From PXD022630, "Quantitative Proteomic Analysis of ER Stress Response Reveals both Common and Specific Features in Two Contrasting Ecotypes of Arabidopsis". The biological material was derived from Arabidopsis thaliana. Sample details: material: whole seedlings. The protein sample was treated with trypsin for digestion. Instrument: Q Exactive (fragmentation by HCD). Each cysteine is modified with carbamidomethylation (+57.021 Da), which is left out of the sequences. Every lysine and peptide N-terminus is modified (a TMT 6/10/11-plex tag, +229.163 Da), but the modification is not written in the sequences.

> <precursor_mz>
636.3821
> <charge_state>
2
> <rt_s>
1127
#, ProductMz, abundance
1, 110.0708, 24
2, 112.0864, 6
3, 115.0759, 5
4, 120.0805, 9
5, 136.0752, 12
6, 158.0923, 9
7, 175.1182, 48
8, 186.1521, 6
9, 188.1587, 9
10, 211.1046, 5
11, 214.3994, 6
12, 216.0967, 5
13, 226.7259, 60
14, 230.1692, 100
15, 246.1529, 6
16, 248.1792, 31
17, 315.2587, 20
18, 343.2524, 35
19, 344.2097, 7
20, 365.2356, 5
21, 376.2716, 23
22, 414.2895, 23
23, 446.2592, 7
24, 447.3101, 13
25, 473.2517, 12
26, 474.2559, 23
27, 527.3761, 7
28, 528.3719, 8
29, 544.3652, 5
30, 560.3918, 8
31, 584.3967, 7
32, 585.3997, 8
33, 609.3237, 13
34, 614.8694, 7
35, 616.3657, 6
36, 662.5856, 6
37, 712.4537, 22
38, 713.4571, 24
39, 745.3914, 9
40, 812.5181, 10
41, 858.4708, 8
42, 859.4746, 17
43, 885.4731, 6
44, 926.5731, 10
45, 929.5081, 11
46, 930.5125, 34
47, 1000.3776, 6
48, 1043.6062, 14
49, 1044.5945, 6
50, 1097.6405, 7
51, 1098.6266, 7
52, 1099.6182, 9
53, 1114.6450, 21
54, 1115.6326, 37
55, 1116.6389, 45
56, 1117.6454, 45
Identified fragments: 175.1182 is y1 | 246.1529 is y2 | 745.3914 is y7 | 858.4708 is y8 | 929.5081 is y9 | 343.2524 is b1 | 414.2895 is b2 | 527.3761 is b3 | 584.3967 is b4 | 712.4537 is b5 | 1097.6405 is b9 | 158.0923 is y1-NH3 | 315.2587 is a1 | 112.0864 is imm. R-NH3 | 230.1692 is intact tag | 1098.6266 is b9 13C | 1099.6182 is b9 13C2
Leading candidate: LALGQVNTAR
Est. probability: 99%
Other possibilities: none close
Mods: only the fixed ones
Elemental formula: C52[13C]4H99N16[15N]O16
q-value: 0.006
Neutral mass: 1270.750 Da